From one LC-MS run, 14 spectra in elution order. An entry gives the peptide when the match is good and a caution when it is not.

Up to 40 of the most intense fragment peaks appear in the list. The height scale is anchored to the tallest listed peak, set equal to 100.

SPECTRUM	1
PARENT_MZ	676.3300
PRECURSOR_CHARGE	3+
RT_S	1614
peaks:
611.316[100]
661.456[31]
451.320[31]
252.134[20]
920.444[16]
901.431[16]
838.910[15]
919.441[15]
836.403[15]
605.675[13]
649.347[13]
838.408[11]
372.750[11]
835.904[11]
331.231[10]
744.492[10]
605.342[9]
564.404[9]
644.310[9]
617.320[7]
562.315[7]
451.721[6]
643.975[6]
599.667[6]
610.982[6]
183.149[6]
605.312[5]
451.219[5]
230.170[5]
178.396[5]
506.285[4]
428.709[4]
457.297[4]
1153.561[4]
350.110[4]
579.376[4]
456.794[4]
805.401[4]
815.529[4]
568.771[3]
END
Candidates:
* [TMTpro]-GEASSS[Phospho]NPAT[Phospho]PIK[TMTpro] (low)
* [TMTpro]-GEASS[Phospho]SNPAT[Phospho]PIK[TMTpro] (low)
The site of the modification is ambiguous.
Peak annotations for the leading candidate: y3 (661.456) | y1 (451.320) | b7-H3PO4 isotope (920.444) | b7-H3PO4 (919.441) | b4 (649.347) | y4-H3PO4 2+ (372.750) | y3 2+ (331.231) | y4-H3PO4 (744.492) | y2 (564.404) | b3 (562.315) | y6-H3PO4 2+ isotope (457.297) | internal PAT[Phospho] (350.110) | y6-H3PO4 2+ (456.794) | b6-H3PO4 (805.401) | y5-H3PO4 (815.529)

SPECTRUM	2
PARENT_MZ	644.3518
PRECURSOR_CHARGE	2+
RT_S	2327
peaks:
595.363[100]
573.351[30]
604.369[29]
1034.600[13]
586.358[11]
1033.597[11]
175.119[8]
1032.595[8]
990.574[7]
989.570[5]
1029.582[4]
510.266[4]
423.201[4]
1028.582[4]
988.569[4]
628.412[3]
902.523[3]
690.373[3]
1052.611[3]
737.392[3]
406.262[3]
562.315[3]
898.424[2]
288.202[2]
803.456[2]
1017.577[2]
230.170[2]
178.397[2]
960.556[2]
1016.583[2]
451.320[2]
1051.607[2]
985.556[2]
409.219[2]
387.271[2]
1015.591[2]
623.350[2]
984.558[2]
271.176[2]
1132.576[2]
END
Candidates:
* [TMTpro]-S[Phospho]TSQLVLR (low)
* [TMTpro]-STS[Phospho]QLVLR (low)
* [TMTpro]-ST[Phospho]SQLVLR (very low)
The site of the modification is ambiguous.
Peak annotations for the leading candidate: prec-H3PO4 2+ (595.363) | y1 (175.119) | y5 (628.412) | b6-H3PO4 (902.523) | b4-H3PO4 (690.373) | b3-H3PO4 (562.315) | y2 (288.202) | b5-H3PO4 (803.456) | y3 (387.271) | b7-H3PO4 (1015.591) | y2-NH3 (271.176)

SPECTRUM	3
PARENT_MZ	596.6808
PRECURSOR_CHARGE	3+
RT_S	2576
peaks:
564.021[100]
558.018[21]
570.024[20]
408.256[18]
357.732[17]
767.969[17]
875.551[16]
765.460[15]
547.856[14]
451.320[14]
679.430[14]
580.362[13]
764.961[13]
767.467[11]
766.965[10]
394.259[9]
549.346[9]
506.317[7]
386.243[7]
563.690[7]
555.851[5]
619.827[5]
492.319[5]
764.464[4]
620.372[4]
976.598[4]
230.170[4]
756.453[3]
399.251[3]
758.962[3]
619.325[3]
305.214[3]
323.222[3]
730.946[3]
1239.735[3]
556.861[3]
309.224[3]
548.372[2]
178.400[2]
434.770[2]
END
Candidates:
* [TMTpro]-RALS[Phospho]TPVVEK[TMTpro] (very high)
Peak annotations: prec-H3PO4 3+ (564.021) | b5-H3PO4 2+ (408.256) | b4-H3PO4 2+ (357.732) | y5 (875.551) | y1 (451.320) | y3 (679.430) | y2 (580.362) | b7-H3PO4 2+ (506.317) | b8-H3PO4 2+ (555.851) | b9-H3PO4 2+ (620.372) | y6 (976.598) | intact tag (305.214) | b3 2+ (323.222) | b9-H3PO4 (1239.735)

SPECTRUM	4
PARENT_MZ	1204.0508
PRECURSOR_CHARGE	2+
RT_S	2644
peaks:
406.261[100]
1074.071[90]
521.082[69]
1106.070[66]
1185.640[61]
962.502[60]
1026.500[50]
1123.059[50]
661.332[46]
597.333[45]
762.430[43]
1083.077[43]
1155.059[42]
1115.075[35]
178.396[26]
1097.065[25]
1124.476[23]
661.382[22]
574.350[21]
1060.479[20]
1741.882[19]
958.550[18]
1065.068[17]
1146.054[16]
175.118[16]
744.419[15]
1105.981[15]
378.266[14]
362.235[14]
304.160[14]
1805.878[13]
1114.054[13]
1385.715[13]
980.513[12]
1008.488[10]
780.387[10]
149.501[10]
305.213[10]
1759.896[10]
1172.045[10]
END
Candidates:
* [TMTpro]-TPASTPVSGT[Phospho]PQAS[Phospho]PM[Oxidation]IER (moderate)
* [TMTpro]-TPASTPVS[Phospho]GTPQAS[Phospho]PM[Oxidation]IER (very low)
The site of the modification is ambiguous.
Peak annotations for the leading candidate: b1 (406.261) | b10-H3PO4 (1185.640) | y9-H3PO4 (1026.500) | y5 (661.332) | y5-CH4SO (597.333) | b5 (762.430) | prec-H3PO4 2+ (1155.059) | y9 (1124.476) | b4 (661.382) | b3 (574.350) | y9-CH4SO (1060.479) | b7 (958.550) | y1 (175.118) | b5-H2O (744.419) | a1 (378.266) | y2 (304.160) | intact tag (305.213) | prec-CH4SO 2+ (1172.045)

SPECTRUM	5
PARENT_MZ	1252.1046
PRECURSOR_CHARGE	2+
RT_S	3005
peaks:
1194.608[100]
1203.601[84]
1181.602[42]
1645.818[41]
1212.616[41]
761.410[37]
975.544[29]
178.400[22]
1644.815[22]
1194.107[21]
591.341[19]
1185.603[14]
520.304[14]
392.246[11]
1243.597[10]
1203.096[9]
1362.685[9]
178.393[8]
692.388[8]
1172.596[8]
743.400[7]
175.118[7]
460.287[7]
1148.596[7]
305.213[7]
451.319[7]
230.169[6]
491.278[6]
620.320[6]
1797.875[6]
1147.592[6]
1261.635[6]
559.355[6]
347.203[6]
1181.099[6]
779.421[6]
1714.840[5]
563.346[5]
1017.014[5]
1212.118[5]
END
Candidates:
* [TMTpro]-SQATS[Phospho]PGQTNGDSSLEVLATR (very high)
Peak annotations: y16 isotope (1645.818) | b5-H3PO4 (761.410) | y9 (975.544) | y16 (1644.815) | b3 (591.341) | b2 (520.304) | b1 (392.246) | prec-NH3 2+ (1243.597) | y13 (1362.685) | b4 (692.388) | y1 (175.118) | y4 (460.287) | y11 isotope (1148.596) | intact tag (305.213) | y11 (1147.592) | y12 (1261.635) | y5 (559.355) | y3 (347.203) | a3 (563.346)

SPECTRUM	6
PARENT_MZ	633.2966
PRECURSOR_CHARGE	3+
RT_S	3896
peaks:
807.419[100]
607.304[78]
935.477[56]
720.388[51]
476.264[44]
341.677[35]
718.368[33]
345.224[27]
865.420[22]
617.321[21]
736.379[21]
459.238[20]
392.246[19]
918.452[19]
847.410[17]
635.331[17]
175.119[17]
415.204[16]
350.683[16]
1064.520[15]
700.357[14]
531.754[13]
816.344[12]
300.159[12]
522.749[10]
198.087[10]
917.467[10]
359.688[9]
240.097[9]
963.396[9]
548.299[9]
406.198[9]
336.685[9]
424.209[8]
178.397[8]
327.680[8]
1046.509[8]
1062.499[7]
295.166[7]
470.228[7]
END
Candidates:
* [TMTpro]-SSS[Phospho]STEQSLMMGLR (low)
* [TMTpro]-SS[Phospho]SSTEQSLMMGLR (low)
* [TMTpro]-SSSS[Phospho]TEQSLMMGLR (very low)
The site of the modification is ambiguous.
Peak annotations for the leading candidate: y7 (807.419) | y5 (607.304) | y8 (935.477) | y6 (720.388) | y4 (476.264) | y3 (345.224) | b6-H3PO4 (865.420) | b5-H3PO4 (736.379) | y4-NH3 (459.238) | b1 (392.246) | y8-NH3 (918.452) | b4-H3PO4 (635.331) | y1 (175.119) | y9 (1064.520) | b5-H2O (816.344) | y8-H2O (917.467) | b6 (963.396) | b3-H3PO4 (548.299) | y9-H2O (1046.509)

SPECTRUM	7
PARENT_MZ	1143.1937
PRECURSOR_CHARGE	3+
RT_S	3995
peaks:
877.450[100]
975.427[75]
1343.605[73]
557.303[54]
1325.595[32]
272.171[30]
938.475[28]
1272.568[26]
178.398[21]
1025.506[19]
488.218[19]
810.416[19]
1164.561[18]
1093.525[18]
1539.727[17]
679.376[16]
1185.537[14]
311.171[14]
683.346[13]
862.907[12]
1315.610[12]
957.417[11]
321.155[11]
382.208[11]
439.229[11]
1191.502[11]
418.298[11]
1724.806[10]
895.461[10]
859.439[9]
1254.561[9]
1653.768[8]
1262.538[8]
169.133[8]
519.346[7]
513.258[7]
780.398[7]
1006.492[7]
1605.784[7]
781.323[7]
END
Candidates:
* [TMTpro]-LTC[Carbamidomethyl]MQSC[Carbamidomethyl]SAPVNAGPSSLASEPPGS[Phospho]PSTPR (very high)
Peak annotations: y9-H3PO4 (877.450) | y9 (975.427) | b9 (1343.605) | y5 (557.303) | b9-H2O (1325.595) | y2 (272.171) | b5 (938.475) | b8 (1272.568) | b6 (1025.506) | y9 2+ (488.218) | b4 (810.416) | y12-H3PO4 (1164.561) | y11-H3PO4 (1093.525) | b11 (1539.727) | b3 (679.376) | b7 (1185.537) | internal PVN (311.171) | y7-H3PO4 (683.346) | a9 (1315.610) | y9-H2O (957.417) | internal APVN (382.208) | y9-H3PO4 2+ (439.229) | y11 (1191.502) | b1 (418.298) | b13 (1724.806) | b8-H2O (1254.561) | b12 (1653.768) | y12 (1262.538) | b2 (519.346) | y8-H3PO4 (780.398) | y10-H3PO4 (1006.492) | y17-H3PO4 (1605.784) | y7 (781.323)

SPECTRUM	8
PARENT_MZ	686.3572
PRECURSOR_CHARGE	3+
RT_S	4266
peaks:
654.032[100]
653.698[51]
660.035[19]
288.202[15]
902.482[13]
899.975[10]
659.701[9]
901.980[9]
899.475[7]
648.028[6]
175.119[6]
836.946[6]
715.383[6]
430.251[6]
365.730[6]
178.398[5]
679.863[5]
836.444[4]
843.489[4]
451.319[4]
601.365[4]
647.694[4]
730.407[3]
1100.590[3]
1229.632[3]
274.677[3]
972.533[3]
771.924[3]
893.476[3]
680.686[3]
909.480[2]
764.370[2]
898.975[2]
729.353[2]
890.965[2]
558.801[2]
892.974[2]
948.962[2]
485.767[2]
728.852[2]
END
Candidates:
* [TMTpro]-SRLS[Phospho]EQELEALELR (very high)
Peak annotations: prec-H3PO4 3+ isotope (654.032) | prec-H3PO4 3+ (653.698) | y2 (288.202) | y1 (175.119) | b12-H3PO4 2+ isotope (836.946) | b10-H3PO4 2+ (715.383) | b5-H3PO4 2+ (430.251) | b4-H3PO4 2+ (365.730) | b9-H3PO4 2+ (679.863) | b12-H3PO4 2+ (836.444) | y7 (843.489) | y5 (601.365) | y6 (730.407) | y9 (1100.590) | y10 (1229.632) | b2 2+ (274.677) | y8 (972.533) | b11-H3PO4 2+ (771.924) | prec-NH3 3+ (680.686) | b10 2+ (764.370) | b9 2+ isotope (729.353) | b7-H3PO4 2+ (558.801) | b9 2+ (728.852)

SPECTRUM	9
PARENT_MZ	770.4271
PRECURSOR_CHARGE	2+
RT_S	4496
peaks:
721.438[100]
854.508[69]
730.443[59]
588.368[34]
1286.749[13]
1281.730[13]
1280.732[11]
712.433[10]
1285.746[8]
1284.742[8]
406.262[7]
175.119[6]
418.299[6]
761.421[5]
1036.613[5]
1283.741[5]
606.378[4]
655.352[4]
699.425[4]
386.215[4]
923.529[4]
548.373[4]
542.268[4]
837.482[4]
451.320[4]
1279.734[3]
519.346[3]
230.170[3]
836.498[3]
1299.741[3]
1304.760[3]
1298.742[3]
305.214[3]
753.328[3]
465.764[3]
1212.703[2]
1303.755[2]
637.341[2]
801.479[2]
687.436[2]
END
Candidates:
* [TMTpro]-TIS[Phospho]PPTLGTLR (high)
Peak annotations: prec-H3PO4 2+ (721.438) | y8 (854.508) | b3-H3PO4 (588.368) | b1 (406.262) | y1 (175.119) | prec-H2O 2+ (761.421) | y10-H3PO4 (1036.613) | y9-H3PO4 (923.529) | y8-NH3 (837.482) | b2 (519.346) | y8-H2O (836.498) | intact tag (305.214)

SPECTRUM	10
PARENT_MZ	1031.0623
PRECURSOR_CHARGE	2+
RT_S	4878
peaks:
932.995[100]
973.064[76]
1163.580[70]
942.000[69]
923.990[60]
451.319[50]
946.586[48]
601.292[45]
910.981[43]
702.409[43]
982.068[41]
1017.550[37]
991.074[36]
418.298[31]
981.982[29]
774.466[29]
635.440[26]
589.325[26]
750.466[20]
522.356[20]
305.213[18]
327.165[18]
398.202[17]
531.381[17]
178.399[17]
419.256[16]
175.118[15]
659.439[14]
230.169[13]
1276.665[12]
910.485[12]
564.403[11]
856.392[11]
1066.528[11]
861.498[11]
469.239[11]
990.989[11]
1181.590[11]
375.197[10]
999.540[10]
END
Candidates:
* [TMTpro]-LLQDSSS[Phospho]PVDLAK[TMTpro] (moderate)
* [TMTpro]-LLQDSS[Phospho]SPVDLAK[TMTpro] (very low)
The site of the modification is ambiguous.
Peak annotations for the leading candidate: y1 (451.319) | y6 (946.586) | prec-H3PO4 2+ (982.068) | b7-H3PO4 (1017.550) | b1 (418.298) | b4 (774.466) | y3 (635.440) | y4 (750.466) | y2 (522.356) | intact tag (305.213) | b2 (531.381) | b3 (659.439) | b5 (861.498)

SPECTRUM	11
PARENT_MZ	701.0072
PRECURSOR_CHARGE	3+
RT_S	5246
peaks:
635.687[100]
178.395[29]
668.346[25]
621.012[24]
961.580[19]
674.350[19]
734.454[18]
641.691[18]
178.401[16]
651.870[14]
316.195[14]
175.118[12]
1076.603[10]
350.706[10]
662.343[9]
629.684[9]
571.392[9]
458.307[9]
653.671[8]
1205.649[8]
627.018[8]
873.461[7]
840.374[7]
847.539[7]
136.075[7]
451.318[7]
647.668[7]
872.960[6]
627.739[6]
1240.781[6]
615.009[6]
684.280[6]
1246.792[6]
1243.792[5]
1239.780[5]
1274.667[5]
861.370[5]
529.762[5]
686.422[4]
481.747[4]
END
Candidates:
* [TMTpro]-RTS[Phospho]S[Phospho]EDNLYLAVLR (moderate)
* [TMTpro]-RT[Phospho]SS[Phospho]EDNLYLAVLR (very low)
The site of the modification is ambiguous.
Peak annotations for the leading candidate: prec-H3PO4 3+ (668.346) | y8 (961.580) | y6 (734.454) | b3-H3PO4 2+ (316.195) | y1 (175.118) | y9 (1076.603) | y5 (571.392) | y4 (458.307) | y10 (1205.649) | y7 (847.539) | immonium Y (136.075) | b7 2+ (627.739) | b8 2+ (684.280) | y11-H3PO4 (1274.667)

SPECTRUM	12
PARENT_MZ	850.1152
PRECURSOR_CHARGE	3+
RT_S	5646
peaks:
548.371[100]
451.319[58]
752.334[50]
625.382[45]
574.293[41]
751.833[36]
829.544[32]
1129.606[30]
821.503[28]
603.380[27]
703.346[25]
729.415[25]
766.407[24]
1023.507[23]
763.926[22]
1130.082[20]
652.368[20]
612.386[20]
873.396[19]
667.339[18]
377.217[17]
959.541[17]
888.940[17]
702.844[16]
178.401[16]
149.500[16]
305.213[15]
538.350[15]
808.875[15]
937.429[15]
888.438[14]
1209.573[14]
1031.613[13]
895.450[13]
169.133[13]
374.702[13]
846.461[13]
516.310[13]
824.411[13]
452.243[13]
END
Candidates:
* [TMTpro]-ALSSGGS[Phospho]ITSPPLS[Phospho]PALPK[TMTpro] (low)
* [TMTpro]-ALSSGGSITS[Phospho]PPLS[Phospho]PALPK[TMTpro] (very low)
* [TMTpro]-ALSSGGS[Phospho]ITS[Phospho]PPLSPALPK[TMTpro] (very low)
The site of the modification is ambiguous.
Peak annotations for the leading candidate: y2 (548.371) | y1 (451.319) | y5 (829.544) | y9-H3PO4 2+ (603.380) | y9 2+ (652.368) | b8-H3PO4 (959.541) | intact tag (305.213) | b7-H3PO4 (846.461)

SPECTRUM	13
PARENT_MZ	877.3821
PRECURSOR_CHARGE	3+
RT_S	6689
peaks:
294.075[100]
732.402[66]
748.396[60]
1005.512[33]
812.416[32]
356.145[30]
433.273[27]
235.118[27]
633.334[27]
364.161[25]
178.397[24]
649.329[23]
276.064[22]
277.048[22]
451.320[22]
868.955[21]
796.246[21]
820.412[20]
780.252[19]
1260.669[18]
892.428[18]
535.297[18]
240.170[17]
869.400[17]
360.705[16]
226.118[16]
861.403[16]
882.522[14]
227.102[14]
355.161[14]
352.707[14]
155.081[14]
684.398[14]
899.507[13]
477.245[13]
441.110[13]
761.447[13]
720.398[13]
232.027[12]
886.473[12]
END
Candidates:
* [TMTpro]-QMS[Phospho]VPGIFNPHEIPEEM[Oxidation]C[Carbamidomethyl]D (very high)
Peak annotations: y2 (294.075) | b4-H3PO4 (732.402) | b12-H3PO4 2+ (812.416) | internal PEE (356.145) | b1 (433.273) | internal PH (235.118) | b3-H3PO4 (633.334) | internal PHE (364.161) | y2-H2O (276.064) | b13-H3PO4 2+ (868.955) | y6 (796.246) | b9-H3PO4 (1260.669) | b12 2+ (861.403) | internal PE (227.102) | internal PG (155.081) | internal PHEI (477.245) | y3 (441.110) | b6-H3PO4 (886.473)

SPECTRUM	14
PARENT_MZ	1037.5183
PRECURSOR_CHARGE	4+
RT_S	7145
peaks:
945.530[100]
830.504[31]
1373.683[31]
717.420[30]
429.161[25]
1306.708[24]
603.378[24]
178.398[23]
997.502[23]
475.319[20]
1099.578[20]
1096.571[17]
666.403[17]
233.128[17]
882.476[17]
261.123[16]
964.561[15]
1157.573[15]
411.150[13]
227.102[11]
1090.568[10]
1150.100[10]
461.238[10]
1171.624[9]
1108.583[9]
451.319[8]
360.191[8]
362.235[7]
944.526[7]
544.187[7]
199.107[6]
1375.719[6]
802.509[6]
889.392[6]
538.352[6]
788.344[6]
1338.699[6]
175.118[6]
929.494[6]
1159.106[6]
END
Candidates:
* [TMTpro]-GIQNIDPESDPYVTPGSVLGGTATS[Phospho]PIVDTDHQLLR (moderate)
Peak annotations: b6 (945.530) | b5 (830.504) | b10 (1373.683) | b4 (717.420) | internal DPES (429.161) | y11 (1306.708) | b3 (603.378) | y8 (997.502) | b2 (475.319) | y9 (1096.571) | y5 (666.403) | internal PY-CO (233.128) | y7 (882.476) | internal PY (261.123) | y22 2+ (1157.573) | internal PE (227.102) | internal PYVT (461.238) | b8 (1171.624) | y22-H3PO4 2+ (1108.583) | internal PYV (360.191) | b1 (362.235) | internal TP (199.107) | y12-H3PO4 (1375.719) | a5 (802.509) | y26-H3PO4 2+ (1338.699) | y1 (175.118) | y23-H3PO4 2+ (1159.106)

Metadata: Sample species: Homo sapiens. The study examines the dependency of acute leukemia cells on noncanonical PI3Kγ signaling, including PAK1 as a substrate, and the effects of the PI3Kγ inhibitor eganelisib. These runs are two injections of one TMTpro-18plex multiplexed phosphopeptide-enriched sample, so the conditions are mixed within each run. Conditions of this sample: extract: phosphopeptide enrichment (Fe-NTA). Proteolysis: trypsin. Acquisition details: instrument Orbitrap Fusion Lumos, fragmentation HCD.